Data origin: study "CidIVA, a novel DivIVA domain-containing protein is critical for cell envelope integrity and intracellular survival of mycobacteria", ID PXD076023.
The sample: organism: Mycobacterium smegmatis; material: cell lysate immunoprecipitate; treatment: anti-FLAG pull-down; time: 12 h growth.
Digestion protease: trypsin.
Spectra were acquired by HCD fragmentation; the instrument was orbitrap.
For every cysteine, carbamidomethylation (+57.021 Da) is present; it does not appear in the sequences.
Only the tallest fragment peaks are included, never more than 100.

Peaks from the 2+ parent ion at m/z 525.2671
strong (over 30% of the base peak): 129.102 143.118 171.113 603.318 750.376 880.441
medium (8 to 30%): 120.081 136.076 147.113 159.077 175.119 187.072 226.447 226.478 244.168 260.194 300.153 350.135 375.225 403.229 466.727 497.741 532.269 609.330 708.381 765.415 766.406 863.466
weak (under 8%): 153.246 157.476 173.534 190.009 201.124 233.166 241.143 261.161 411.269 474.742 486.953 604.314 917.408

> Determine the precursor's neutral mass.
Neutral mass: 1048.520 Da; formula: (m/z − 1.00728) × 2.

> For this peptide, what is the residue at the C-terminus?
Residue: arginine (R).

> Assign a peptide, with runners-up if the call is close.
#1 GEIFAELDR - 0.99

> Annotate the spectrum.
175.12	y(1)
403.23	y(3)
532.27	y(4)
603.32	y(5)
750.38	y(6)
863.47	y(7)
187.07	b(2)
300.15	b(3)
159.08	a(2)
120.08	imm. F

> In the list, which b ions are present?
b2 and b3.

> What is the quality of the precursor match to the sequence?
The error is +0.7 ppm relative to the theoretical m/z of 525.2667.